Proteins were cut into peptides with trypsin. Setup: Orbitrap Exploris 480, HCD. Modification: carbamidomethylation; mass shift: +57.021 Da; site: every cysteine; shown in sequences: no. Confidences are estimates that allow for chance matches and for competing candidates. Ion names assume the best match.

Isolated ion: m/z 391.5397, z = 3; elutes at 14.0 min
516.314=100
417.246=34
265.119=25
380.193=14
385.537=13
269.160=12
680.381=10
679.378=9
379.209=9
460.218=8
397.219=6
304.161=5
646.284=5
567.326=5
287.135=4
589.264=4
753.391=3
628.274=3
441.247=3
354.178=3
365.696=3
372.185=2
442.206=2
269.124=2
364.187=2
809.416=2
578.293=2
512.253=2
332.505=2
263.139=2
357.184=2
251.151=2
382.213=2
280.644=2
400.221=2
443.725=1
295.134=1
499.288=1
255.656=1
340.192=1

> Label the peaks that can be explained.
y2 = 269.160, y3 = 397.219, y4^2+ = 255.656, y5 = 567.326, y7 = 753.391, y8^2+ = 441.247, y2-18 = 251.151, y3-18 = 379.209, y3-17 = 380.193, b4-17 = 460.218, b5-17 = 589.264, b5-17^2+ = 295.134, b6-17 = 646.284, b8-18^2+ = 443.725, b9-18^2+ = 512.253, precursor-18^3+ = 385.537, int. KGEG = 372.185

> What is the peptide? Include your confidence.
QYKGEGIQHL
Confidence: firm, 99%

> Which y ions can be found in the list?
y2, y3, y4, y5, y7 and y8.

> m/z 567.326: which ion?
m/z 567.326 corresponds to y5, i.e. the last 5 residues (GIQHL), charge 1+.